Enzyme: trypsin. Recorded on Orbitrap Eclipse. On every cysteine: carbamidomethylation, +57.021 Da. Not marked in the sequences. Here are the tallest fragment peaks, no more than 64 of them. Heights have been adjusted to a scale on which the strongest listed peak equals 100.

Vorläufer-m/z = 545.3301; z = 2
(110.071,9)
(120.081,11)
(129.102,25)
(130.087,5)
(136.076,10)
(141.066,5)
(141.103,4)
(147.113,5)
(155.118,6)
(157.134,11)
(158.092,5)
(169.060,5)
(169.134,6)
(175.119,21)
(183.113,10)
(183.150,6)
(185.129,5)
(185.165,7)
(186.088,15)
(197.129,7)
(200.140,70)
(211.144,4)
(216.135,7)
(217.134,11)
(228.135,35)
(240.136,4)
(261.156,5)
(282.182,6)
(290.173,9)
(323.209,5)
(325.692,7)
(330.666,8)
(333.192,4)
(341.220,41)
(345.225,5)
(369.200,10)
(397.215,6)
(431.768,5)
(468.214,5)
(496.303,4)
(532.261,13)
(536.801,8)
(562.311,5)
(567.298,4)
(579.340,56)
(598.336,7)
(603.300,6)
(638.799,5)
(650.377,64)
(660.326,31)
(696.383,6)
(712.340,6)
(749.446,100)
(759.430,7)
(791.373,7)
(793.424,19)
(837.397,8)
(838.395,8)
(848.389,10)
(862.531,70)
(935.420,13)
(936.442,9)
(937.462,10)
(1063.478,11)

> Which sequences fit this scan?
#1 NLLVAPHGIR, 0.99

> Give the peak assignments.
175.12 -> y1, 345.23 -> y3, 579.34 -> y5, 290.17 -> y5++, 650.38 -> y6, 325.69 -> y6++, 749.45 -> y7, 862.53 -> y8, 431.77 -> y8++, 228.14 -> b2, 341.22 -> b3, 158.09 -> y1-NH3, 562.31 -> y5-NH3, 323.21 -> b3-H2O, 200.14 -> a2, 110.07 -> immonium H

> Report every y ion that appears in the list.
y1, y3, y5, y6, y7 and y8.

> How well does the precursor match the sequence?
A theoretical m/z of 545.3300 puts the error at +0.2 ppm.